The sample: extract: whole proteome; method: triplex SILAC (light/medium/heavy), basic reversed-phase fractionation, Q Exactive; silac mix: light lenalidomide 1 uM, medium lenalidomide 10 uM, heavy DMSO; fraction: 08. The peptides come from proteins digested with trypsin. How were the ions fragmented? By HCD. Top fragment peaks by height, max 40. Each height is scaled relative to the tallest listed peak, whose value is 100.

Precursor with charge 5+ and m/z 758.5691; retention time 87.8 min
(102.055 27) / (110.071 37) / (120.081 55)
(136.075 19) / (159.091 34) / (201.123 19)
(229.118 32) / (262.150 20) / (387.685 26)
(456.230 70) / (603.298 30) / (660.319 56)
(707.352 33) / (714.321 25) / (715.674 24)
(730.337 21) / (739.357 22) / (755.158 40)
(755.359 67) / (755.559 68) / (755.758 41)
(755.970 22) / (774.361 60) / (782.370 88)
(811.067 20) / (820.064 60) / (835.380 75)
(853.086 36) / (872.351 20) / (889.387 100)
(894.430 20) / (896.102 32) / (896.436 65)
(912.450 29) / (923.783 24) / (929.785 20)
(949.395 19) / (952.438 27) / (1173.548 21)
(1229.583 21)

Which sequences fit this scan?
AGWSREEITMEHLEPHLQAEIVETIDNGFGHSR
Certainty: 0.99

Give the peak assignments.
262.150 → y2
456.230 → y4
603.298 → y5
660.319 → y6
774.361 → y7
387.685 → y7^2
889.387 → y8
707.352 → y19^3
714.321 → b12^2
835.380 → b14^2
952.438 → b16^2
715.674 → b18^3
739.357 → b19^3
782.370 → b20^3
1229.583 → b21^2
820.064 → b21^3
853.086 → b22^3
896.102 → b23^3
929.785 → b24^3
755.158 → precursor-NH3^5
201.123 → int VE-CO
229.118 → int VE
102.055 → imm E
110.071 → imm H
120.081 → imm F
159.091 → imm W
755.359 → precursor-NH3^5 isotope
755.559 → precursor-NH3^5 2nd isotope
755.758 → precursor-NH3^5 3rd isotope
896.436 → b23^3 isotope